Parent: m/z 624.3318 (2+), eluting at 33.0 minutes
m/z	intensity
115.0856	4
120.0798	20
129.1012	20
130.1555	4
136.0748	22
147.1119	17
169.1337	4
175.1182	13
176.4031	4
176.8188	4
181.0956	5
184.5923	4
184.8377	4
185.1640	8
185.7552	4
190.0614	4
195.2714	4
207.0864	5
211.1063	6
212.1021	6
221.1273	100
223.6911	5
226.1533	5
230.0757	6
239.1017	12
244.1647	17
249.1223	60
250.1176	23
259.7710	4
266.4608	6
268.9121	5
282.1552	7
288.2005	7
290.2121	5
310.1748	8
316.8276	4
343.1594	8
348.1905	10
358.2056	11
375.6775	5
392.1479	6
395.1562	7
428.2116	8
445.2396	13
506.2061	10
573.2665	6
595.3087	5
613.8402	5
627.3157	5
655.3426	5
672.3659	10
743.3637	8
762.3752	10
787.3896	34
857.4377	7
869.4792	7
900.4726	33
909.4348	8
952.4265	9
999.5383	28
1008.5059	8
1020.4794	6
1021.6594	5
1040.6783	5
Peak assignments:
147.11,y1 +K
244.16,y2 +P
358.21,y3 +N
445.24,y4 +S
672.37,y6 +NL
787.39,y7 +D
900.47,y8 +I
999.54,y9 +V
249.12,b2 +TF
348.19,b3 +V
129.10,y1-H2O
226.15,y2-H2O
428.21,y4-NH3
655.34,y6-NH3
221.13,a2
212.10,internal NP
230.08,internal DN
343.16,internal IDN
120.08,imm(F)
Peptide: TFVIDNLSNPK
Chance of being right: 0.99
Next best: -
Explained intensity: 57% | Bonds covered: 8 of 10 | Protein: Novel STAND NTPase 3 domain-containing protein (Fjoh_3532, A5FE28) | Position in protein: 387-397 | Taxon: Flavobacterium johnsoniae | Observed mass: 1246.649 Da | Stretches of unproven order: T1-F2, N6-L7

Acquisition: Taxon: Flavobacterium johnsoniae UW101. Sample conditions: strain: UW101; material: soluble fraction; extract: SDS-PAGE gel bands, trypsin digest. The peptides come from proteins digested with trypsin. Run on Orbitrap Fusion Lumos.